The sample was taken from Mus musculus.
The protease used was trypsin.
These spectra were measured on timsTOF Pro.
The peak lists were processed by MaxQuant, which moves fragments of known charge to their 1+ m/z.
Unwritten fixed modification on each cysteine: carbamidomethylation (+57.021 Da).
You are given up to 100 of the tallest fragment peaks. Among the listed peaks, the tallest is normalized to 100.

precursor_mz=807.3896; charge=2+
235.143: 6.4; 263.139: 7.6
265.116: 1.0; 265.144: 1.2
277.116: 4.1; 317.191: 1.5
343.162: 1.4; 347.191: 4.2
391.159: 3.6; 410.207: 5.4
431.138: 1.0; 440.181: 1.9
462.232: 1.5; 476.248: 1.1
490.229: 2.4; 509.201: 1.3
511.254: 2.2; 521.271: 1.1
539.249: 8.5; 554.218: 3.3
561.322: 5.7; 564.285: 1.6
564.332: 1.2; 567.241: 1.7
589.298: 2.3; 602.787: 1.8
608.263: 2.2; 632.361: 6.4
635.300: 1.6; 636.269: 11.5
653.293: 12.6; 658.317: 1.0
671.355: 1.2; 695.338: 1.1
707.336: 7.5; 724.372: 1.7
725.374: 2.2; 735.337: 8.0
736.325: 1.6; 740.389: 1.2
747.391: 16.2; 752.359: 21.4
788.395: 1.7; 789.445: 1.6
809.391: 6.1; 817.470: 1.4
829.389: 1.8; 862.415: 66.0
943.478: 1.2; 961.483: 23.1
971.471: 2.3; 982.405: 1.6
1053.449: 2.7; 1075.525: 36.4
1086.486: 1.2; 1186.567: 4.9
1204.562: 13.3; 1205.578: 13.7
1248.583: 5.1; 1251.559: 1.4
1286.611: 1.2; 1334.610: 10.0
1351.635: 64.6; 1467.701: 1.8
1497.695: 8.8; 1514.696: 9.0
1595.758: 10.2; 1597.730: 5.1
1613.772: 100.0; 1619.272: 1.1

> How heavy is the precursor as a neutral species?
1612.765 Da, calculated as (m/z − 1.00728) × 2.

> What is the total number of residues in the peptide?
It contains 13 residues.

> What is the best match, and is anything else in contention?
1. VYFENVDDAK[hydroxyisobutyryl]EAK (90%)

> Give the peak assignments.
a2 235.14
b2 263.14
internal-FE 277.12
internal-ENV 343.16
y3 347.19
internal-FEN 391.16
b3 410.21
internal-YFE 440.18
internal-FENV 490.23
a4 511.25
b4 539.25
y4 561.32
y10^2+ 602.79
y5 632.36
b5-NH3 636.27
b5 653.29
b6-NH3 735.34
y6 747.39
b6 752.36
y7 862.42
y8-H2O 943.48
y8 961.48
b8 982.41
b9 1053.45
y9 1075.53
y10-H2O 1186.57
y10 1204.56
y11-NH3 1334.61
y11 1351.64
y12 1514.70
p 1613.77

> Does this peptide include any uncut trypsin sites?
Zero missed sites.

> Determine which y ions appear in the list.
y3, y4, y5, y6, y7, y8, y9, y10, y11 and y12.

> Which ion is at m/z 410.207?
The ion observed at m/z 410.207 is b3. It represents the first 3 residues (VYF), charge 1+.